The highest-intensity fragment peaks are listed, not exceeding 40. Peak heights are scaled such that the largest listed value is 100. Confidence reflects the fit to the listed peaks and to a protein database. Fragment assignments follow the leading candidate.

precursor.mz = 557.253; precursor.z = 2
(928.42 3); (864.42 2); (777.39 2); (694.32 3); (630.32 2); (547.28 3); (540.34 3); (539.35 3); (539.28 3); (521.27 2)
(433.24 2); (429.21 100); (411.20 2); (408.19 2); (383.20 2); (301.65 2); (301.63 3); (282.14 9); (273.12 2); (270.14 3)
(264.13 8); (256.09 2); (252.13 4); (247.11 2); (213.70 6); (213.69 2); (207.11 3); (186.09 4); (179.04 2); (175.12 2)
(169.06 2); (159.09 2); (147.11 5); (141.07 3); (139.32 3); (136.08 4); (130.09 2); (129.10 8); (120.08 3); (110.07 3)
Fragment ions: 129.10: y1-H2O; 147.11: y1; 186.09: b2; 928.42: y8; 694.32: y6; 547.28: y5; 120.08: Imm-F; 169.06: b2-NH3; 273.12: b3; 630.32: y6-CH4SO; 433.24: y4; 864.42: y8-CH4SO; 130.09: y1-NH3; 256.09: b3-NH3; 777.39: y7-CH4SO
Ranked matches: {"ANSFM(+15.99)NSQAK": "90%"}
Calculated monoisotopic mass: 1112.4921 Da | Bonds covered: 6 of 9 | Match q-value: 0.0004 | Stretches of unproven order: A1-N2, S7-A9

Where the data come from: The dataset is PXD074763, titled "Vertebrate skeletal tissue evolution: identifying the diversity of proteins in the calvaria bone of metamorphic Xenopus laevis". The sample derives from Xenopus laevis. Conditions of this sample: material: calvaria bone (frontoparietal); time: stage NF60 (metamorphic tadpole). Peptides were generated by digestion with trypsin. Tandem mass spectra were obtained on Q Exactive HF-X by means of HCD fragmentation.